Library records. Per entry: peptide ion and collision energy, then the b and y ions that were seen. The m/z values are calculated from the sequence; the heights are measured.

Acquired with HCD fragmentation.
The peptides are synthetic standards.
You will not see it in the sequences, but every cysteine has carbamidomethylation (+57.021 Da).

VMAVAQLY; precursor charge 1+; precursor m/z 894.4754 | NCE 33
[182.081, 210] <y1>
[231.116, 380] <b2>
[295.165, 210] <y2>
[302.153, 999] <b3>
[401.222, 240] <b4>
[472.259, 200] <b5>
[600.317, 110] <b6>
[713.401, 60] <b7>

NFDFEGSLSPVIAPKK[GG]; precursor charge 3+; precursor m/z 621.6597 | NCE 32
[243.655, 10] <y3^2>
[261.156, 120] <y1>
[262.119, 230] <b2>
[377.146, 150] <b3>
[389.251, 90] <y2>
[433.777, 240] <y7^2>
[477.293, 20] <y8^2>
[486.303, 999] <y3>
[524.214, 50] <b4>
[557.341, 559] <y4>
[653.257, 60] <b5>
[670.425, 559] <y5>
[710.278, 30] <b6>
[769.493, 140] <y6>
[797.310, 90] <b7>
[866.546, 450] <y7>
[910.394, 20] <b8>
[953.578, 130] <y8>
[997.426, 50] <b9>
[1066.662, 20] <y9>
[1193.547, 10] <b11>
[1210.715, 30] <y11>

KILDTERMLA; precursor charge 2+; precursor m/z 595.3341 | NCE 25
[203.139, 20] <y2>
[242.186, 160] <b2>
[355.270, 80] <b3>
[428.748, 20] <b7^2>
[470.297, 140] <b4>
[490.281, 50] <y4>
[494.268, 80] <b8^2>
[531.287, 20] <y9^2>
[550.810, 430] <b9^2>
[571.345, 20] <b5>
[619.323, 50] <y5>
[700.388, 20] <b6>
[720.371, 260] <y6>
[835.398, 320] <y7>
[948.482, 999] <y8>
[987.529, 30] <b8>
[1061.566, 370] <y9>

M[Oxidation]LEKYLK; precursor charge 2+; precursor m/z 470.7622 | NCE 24
[147.113, 989] <y1>
[260.197, 220] <y2>
[261.127, 420] <b2>
[340.703, 60] <y5^2>
[390.169, 260] <b3>
[397.245, 80] <y6^2>
[423.260, 240] <y3>
[518.264, 80] <b4>
[551.355, 280] <y4>
[680.398, 999] <y5>
[681.328, 290] <b5>
[793.482, 290] <y6>
[794.412, 829] <b6>

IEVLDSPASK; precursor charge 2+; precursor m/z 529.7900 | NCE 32
[147.113, 70] <y1>
[234.145, 80] <y2>
[243.134, 999] <b2>
[305.182, 20] <y3>
[342.202, 140] <b3>
[359.193, 20] <y7^2>
[402.235, 320] <y4>
[408.727, 10] <y8^2>
[489.267, 310] <y5>
[604.294, 410] <y6>
[717.378, 509] <y7>
[816.446, 869] <y8>
[945.489, 280] <y9>

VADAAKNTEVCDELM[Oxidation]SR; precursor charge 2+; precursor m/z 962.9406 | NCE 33
[171.113, 238] <b2>
[175.119, 119] <y1>
[262.151, 190] <y2>
[286.140, 999] <b3>
[357.177, 904] <b4>
[409.186, 95] <y3>
[428.214, 714] <b5>
[522.270, 238] <y4>
[556.309, 166] <b6>
[651.313, 476] <y5>
[670.352, 428] <b7>
[749.337, 500] <y12^2>
[766.340, 214] <y6>
[771.400, 119] <b8>
[784.856, 262] <y13^2>
[820.374, 404] <y14^2>
[877.888, 214] <y15^2>
[900.442, 166] <b9>
[913.406, 143] <y16^2>
[926.371, 642] <y7>
[999.511, 143] <b10>
[1025.439, 547] <y8>
[1154.482, 404] <y9>
[1255.529, 595] <y10>
[1274.568, 119] <b12>
[1369.572, 951] <y11>
[1497.667, 238] <y12>
[1568.704, 119] <y13>

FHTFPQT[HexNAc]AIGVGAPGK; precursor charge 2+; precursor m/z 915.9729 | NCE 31
[147.113, 40] <y1>
[204.134, 60] <y2>
[285.135, 999] <b2>
[301.187, 749] <y3>
[372.224, 60] <y4>
[386.182, 470] <b3>
[429.246, 180] <y5>
[528.314, 50] <y6>
[533.251, 160] <b4>
[585.336, 230] <y7>
[698.420, 70] <y8>
[758.362, 30] <b6>
[769.457, 50] <y9>
[842.439, 20] <y15^2>
[1298.695, 160] <y12>
[1445.763, 30] <y13>
[1546.811, 40] <y14>

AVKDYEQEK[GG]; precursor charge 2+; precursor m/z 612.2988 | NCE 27
[171.113, 220] <b2>
[261.156, 999] <y1>
[299.208, 60] <b3>
[390.198, 370] <y2>
[414.235, 170] <b4>
[482.225, 30] <b8^2>
[518.257, 280] <y3>
[527.246, 519] <y7^2>
[576.780, 110] <y8^2>
[577.298, 240] <b5>
[647.299, 150] <y4>
[706.341, 320] <b6>
[810.363, 120] <y5>
[834.399, 250] <b7>
[925.390, 370] <y6>
[963.442, 500] <b8>
[1053.485, 569] <y7>